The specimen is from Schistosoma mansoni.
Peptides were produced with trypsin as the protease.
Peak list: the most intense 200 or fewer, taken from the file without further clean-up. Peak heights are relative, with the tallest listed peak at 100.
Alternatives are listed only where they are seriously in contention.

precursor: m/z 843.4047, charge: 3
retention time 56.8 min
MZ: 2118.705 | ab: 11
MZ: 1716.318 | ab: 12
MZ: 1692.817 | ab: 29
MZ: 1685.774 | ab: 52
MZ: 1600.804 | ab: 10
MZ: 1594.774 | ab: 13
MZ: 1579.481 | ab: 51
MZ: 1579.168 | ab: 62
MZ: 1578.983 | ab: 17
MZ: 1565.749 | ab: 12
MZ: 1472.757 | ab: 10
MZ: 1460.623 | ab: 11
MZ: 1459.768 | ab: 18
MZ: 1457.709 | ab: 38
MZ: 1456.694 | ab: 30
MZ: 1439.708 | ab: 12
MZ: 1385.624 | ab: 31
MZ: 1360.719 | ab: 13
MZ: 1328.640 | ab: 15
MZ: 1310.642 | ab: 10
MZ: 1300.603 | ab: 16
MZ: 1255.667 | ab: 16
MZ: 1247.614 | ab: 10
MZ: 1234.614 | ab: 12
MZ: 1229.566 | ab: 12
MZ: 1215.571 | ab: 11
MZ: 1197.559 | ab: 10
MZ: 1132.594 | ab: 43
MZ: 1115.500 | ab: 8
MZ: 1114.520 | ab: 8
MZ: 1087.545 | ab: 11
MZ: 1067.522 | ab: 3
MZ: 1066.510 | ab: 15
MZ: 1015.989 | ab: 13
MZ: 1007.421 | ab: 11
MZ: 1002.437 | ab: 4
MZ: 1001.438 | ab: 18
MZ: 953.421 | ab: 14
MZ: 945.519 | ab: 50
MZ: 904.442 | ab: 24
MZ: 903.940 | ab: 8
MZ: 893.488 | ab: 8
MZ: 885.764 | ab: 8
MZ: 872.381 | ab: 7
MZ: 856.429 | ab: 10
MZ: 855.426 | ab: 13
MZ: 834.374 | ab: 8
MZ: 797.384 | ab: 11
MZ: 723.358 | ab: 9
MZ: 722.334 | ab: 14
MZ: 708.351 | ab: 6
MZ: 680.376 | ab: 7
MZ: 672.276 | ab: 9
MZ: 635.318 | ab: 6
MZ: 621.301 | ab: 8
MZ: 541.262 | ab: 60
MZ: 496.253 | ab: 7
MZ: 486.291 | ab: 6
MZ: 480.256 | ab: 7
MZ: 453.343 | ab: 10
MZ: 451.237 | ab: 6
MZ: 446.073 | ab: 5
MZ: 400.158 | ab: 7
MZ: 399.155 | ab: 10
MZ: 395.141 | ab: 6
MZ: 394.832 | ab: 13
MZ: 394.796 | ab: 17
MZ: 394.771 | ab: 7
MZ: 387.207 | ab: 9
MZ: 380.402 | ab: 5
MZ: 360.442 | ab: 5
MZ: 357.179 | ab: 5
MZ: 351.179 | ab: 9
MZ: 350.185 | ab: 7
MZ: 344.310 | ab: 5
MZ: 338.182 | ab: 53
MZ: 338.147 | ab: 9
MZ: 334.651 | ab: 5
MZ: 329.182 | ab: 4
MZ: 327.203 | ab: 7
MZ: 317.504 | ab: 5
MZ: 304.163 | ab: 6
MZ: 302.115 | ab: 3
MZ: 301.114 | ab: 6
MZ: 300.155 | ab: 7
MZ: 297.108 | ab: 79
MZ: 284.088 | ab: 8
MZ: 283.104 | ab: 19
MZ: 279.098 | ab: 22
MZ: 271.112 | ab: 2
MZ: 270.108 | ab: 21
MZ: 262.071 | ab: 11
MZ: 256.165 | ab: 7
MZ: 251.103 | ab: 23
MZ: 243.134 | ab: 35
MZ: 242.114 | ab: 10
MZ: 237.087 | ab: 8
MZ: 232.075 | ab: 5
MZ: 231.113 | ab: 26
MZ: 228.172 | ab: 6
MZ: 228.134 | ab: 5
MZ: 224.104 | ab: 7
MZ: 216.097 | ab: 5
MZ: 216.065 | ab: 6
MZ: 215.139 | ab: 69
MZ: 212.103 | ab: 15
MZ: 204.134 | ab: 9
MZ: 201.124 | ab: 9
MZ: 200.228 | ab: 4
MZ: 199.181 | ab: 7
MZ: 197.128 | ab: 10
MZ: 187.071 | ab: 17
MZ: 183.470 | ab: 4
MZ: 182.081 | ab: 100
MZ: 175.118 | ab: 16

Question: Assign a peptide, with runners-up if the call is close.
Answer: LEGGTDFGHSITIQHVNPGSIADY (prob. 99%)

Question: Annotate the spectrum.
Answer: y1 +Y = 182.081 | y2 +D = 297.108 | y7 = 722.334 | b2 +LE = 243.134 | b3 +G = 300.155 | b4 +G = 357.179 | b10 = 1001.438 | b11 +I = 1114.520 | b12 +T = 1215.571 | b13 +I = 1328.640 | b14 +Q = 1456.694 | b15²⁺ +H = 797.384 | b16 +V = 1692.817 | b17²⁺ +N = 903.940 | y2-H2O = 279.098 | b12-H2O = 1197.559 | b13-H2O = 1310.642 | b20-NH3²⁺ = 1015.989 | a2 = 215.139 | a4 = 329.182 | internal GGT = 216.097 | internal PGS-H2O = 224.104 | internal PGS = 242.114 | internal HSI = 338.182 | internal HVN = 351.179 | internal TIQH = 480.256 | internal PGSIAD = 541.262 | b10 isotope = 1002.437 | b14 isotope = 1457.709